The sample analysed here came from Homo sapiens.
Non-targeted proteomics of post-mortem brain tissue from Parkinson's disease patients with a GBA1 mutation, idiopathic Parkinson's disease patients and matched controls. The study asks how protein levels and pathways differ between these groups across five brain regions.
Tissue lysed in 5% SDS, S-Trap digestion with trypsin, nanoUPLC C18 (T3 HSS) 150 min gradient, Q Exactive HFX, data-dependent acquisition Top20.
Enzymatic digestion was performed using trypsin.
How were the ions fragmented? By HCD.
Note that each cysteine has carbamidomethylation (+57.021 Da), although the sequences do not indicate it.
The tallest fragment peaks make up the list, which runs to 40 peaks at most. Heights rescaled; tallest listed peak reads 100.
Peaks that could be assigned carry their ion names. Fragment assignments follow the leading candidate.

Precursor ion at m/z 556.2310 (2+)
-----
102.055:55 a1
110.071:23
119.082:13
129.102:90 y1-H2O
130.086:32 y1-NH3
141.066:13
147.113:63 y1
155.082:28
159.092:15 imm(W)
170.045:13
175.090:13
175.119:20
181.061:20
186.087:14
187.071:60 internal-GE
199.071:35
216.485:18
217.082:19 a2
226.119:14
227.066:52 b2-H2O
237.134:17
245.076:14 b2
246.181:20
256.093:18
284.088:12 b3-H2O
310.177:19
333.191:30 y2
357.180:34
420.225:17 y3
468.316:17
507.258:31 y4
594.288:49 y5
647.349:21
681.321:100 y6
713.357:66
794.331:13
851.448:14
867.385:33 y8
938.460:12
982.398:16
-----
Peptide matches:
1. EN[+0.9840]GESSSSWK, probability 0.98
Mods: deamidation on N2; Molecular formula: C45H66N12O21; Mass error: +0.8 ppm; Intensity explained: 58%; Backbone bonds with an ion: 7 of 9; Protein: Calcium/calmodulin-dependent protein kinase type 1D (CAMK1D, Q8IU85); Neutral mass: 1110.447 Da